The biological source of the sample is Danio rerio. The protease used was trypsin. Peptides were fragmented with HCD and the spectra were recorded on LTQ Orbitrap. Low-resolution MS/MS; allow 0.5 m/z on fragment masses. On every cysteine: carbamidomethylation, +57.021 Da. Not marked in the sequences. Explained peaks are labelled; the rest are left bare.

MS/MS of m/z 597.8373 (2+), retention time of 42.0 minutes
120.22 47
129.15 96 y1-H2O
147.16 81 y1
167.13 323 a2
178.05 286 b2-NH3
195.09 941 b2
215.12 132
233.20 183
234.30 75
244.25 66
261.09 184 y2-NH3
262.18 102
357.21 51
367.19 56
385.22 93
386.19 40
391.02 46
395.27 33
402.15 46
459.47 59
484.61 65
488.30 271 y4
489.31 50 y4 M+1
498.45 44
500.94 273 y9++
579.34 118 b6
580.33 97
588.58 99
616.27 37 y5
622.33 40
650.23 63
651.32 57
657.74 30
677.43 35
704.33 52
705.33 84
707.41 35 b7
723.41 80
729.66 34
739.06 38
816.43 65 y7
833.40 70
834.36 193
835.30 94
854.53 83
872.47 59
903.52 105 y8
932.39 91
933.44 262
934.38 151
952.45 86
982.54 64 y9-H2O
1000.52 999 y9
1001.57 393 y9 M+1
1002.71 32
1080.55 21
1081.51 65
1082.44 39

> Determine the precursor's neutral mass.
A neutral mass of 1193.660 Da follows from (m/z − 1.00728) × 2.

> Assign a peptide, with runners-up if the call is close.
GHPSSLKPIMK
Match confidence: secure, 99%

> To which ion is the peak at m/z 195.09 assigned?
The signal at m/z 195.09 is annotated b2: the first 2 residues (GH), charge 1+.

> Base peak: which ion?
You are looking at y9 at m/z 1000.52, which corresponds to the last 9 residues (PSSLKPIMK), charge 1+.

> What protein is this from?
Vitellogenin 2 (vtg2, Q1MTC4), residues 488 to 498 (other genes whose proteins hold it: 6).